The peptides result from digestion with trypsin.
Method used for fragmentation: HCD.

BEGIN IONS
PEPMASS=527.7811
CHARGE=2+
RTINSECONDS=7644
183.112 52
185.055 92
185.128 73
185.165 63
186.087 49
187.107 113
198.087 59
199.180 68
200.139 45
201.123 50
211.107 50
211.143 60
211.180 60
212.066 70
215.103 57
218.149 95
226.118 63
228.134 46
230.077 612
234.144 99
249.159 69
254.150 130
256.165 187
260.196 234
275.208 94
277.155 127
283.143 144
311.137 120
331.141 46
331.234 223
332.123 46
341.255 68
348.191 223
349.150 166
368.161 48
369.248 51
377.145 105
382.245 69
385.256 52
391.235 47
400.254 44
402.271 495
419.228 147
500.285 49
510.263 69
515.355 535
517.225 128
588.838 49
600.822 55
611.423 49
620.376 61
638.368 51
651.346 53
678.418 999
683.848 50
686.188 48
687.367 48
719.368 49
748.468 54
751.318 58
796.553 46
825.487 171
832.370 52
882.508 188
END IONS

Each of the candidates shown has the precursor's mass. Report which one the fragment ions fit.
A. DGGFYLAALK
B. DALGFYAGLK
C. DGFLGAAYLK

The answer is DGGFYLAALK, option A. b and y ion matches: 9 for A, 1 for B and 2 for C.

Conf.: 99%
Peak assignments:
internal LA 185.13
b3-H2O 212.07
b3 230.08
internal YL-CO 249.16
internal LAA 256.17
y2 260.20
internal YL 277.16
internal FY-CO 283.14
internal FY 311.14
y3 331.23
internal YLA 348.19
a4 349.15
internal GFY 368.16
internal LAAL 369.25
b4 377.15
y4 402.27
internal YLAA 419.23
y5 515.36
y6 678.42
y7 825.49
y8 882.51